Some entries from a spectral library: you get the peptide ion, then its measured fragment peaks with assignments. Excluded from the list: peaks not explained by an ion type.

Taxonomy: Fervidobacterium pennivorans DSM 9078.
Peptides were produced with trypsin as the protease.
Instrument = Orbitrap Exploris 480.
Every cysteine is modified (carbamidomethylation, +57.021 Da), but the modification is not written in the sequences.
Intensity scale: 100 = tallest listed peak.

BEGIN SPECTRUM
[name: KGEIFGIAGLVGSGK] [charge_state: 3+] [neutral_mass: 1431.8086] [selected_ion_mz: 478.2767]
mass/charge        Relative intensity assignment
120.081            100                imm. F
129.065            7                  internal-AG
129.102            47                 y1-H2O
130.087            10                 y1-NH3
143.118            22                 internal-GI-CO
145.061            5                  internal-GS
147.113            24                 y1
157.097            3                  internal-VG
171.113            12                 internal-GI
177.102            9                  internal-FG-CO
185.165            12                 internal-LV-CO
186.122            7                  b2
204.134            22                 y2
205.097            11                 internal-FG
213.160            4                  internal-LV
215.139            5                  internal-EI-CO
224.134            5                  y5 2+
242.150            15                 internal-GIA
243.134            3                  internal-EI
270.182            4                  internal-GLV
273.157            3                  y3-H2O
280.674            3                  y6 2+
291.166            24                 y3
297.155            4                  b3-H2O
300.155            4                  internal-GEI
315.166            7                  b3
316.673            4                  b6 2+
330.179            8                  y4-H2O
348.188            76                 y4
400.255            6                  a4
428.250            17                 b4
447.256            65                 y5
485.272            4                  b10-NH3 2+
560.345            12                 y6
575.324            6                  b5
599.352            3                  y7-H2O
604.342            14                 a6
614.331            8                  b6-H2O
617.361            70                 y7
632.340            84                 b6
688.399            49                 y8
717.429            15                 a7
727.410            4                  b7-H2O
745.423            47                 b7
873.483            23                 b9
986.564            8                  b10
END SPECTRUM
Estimated confidence: 99%

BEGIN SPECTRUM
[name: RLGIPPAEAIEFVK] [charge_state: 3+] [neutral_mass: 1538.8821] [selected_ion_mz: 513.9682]
mass/charge        Relative intensity assignment
120.081            70                 imm. F
129.102            52                 y1-H2O
130.086            18                 y1-NH3
147.113            31                 y1
197.129            4                  y3 2+
246.179            8                  y2
269.180            24                 b5 2+
314.171            4                  internal-EAI
327.213            11                 b3
369.178            6                  internal-PAEA
393.250            8                  y3
395.192            4                  internal-PPAE
412.303            34                 a4
440.298            100                b4
502.275            5                  y9 2+
522.301            9                  y4
550.801            7                  y10 2+
635.386            6                  y5
677.445            6                  a7
705.442            12                 b7
706.419            15                 y6
834.473            6                  b8
835.461            11                 y7
906.492            13                 y8
1003.544           14                 y9
END SPECTRUM
Estimated confidence: 99%